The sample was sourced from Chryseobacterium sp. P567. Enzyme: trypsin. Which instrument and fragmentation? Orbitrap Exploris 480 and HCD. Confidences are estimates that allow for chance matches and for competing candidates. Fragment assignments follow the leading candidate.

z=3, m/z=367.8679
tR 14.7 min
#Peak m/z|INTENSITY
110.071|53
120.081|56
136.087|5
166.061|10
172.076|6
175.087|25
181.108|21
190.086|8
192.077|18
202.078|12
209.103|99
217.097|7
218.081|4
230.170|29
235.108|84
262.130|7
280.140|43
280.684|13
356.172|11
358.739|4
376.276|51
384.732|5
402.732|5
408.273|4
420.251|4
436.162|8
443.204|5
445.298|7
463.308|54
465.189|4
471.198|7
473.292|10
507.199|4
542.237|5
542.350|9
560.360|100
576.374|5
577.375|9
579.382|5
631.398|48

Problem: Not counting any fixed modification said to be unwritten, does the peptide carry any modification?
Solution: Yes. To be listed: a TMT 6/10/11-plex tag on K8.

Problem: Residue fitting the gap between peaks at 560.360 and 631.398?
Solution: They sit 71.038 apart, and that matches alanine (A) (residue mass 71.037).

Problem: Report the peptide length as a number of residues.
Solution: A total of 8 residues.

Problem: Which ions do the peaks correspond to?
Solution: y3 = 560.360, int(AH) = 209.103, a2 = 235.108, immonium F = 120.081, y2 = 463.308, immonium H = 110.071, y1 = 376.276, y4 = 631.398, int(AHA) = 280.140, cleaved tag = 230.170, int(AH-CO) = 181.108, y3++ = 280.684, int(FAH) = 356.172, y3-H2O = 542.350, y2-H2O = 445.298, b4 = 471.198, y5++ = 384.732, a4 = 443.204, b5 = 542.237, y6++ = 420.251

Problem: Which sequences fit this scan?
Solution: DFAHAPSK[TMT6plex]
Match confidence: secure

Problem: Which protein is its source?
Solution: Peptidoglycan synthetase (EG352_20395, A0AAD1DXH0, Chryseobacterium indologenes), residues 322 to 329; the same sequence is also encoded elsewhere (other genes: 5).

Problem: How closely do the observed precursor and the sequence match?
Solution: The m/z calculates to 367.8679, so the error is +0.1 ppm.

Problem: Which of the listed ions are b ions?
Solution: b4 and b5.

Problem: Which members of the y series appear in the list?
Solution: y1, y2, y3, y4, y5 and y6.